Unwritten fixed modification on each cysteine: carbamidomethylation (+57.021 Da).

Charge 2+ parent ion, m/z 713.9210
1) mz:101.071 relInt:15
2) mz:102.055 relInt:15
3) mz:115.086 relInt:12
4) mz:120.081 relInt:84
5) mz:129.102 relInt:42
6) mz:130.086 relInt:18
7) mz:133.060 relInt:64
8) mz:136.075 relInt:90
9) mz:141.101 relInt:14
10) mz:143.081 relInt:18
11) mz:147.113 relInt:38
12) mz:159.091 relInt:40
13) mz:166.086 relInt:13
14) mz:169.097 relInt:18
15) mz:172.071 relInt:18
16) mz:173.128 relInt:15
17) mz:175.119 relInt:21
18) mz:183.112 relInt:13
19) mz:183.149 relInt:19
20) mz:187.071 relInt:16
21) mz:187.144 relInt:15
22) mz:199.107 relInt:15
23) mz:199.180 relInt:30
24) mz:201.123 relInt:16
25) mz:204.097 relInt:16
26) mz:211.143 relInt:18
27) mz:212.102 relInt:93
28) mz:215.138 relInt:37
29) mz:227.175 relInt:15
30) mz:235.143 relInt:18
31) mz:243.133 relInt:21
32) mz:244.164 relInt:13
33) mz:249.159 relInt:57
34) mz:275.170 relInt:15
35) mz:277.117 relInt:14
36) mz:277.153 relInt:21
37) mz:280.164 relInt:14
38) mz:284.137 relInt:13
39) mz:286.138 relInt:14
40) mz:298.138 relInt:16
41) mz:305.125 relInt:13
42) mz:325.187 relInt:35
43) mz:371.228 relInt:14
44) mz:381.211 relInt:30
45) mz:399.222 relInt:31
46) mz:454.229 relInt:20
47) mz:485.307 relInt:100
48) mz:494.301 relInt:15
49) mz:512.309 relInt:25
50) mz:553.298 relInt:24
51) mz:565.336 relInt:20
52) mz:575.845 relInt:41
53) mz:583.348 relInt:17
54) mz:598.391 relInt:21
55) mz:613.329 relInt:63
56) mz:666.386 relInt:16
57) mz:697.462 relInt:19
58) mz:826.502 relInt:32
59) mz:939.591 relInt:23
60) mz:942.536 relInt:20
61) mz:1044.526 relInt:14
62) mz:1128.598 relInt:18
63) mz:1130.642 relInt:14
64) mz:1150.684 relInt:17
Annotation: 101.071 [imm. Q] | 102.055 [imm. E] | 129.102 [y1-H2O] | 130.086 [y1-NH3] | 136.075 [imm. Y] | 147.113 [y1] | 249.159 [a2] | 275.170 [y2] | 277.153 [b2] | 325.187 [int. PNI] | 371.228 [y3-NH3] | 454.229 [int. PNIE] | 485.307 [y4] | 553.298 [int. PNIEV] | 575.845 [y10++] | 598.391 [y5] | 697.462 [y6] | 826.502 [y7] | 939.591 [y8] | 942.536 [b8] | 1150.684 [y10]
Peptide candidates:
1. IYPNIEVIPIQK - 99%
Mods: none
Theoretical neutral mass: 1425.8232 Da
Bond coverage: 8 of 11
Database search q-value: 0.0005
Observed mass: 1425.827 Da

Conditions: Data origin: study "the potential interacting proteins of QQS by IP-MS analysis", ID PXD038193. This sample is of Arabidopsis thaliana origin. Protein digestion was performed with trypsin. Instrument: LTQ (fragmentation by HCD).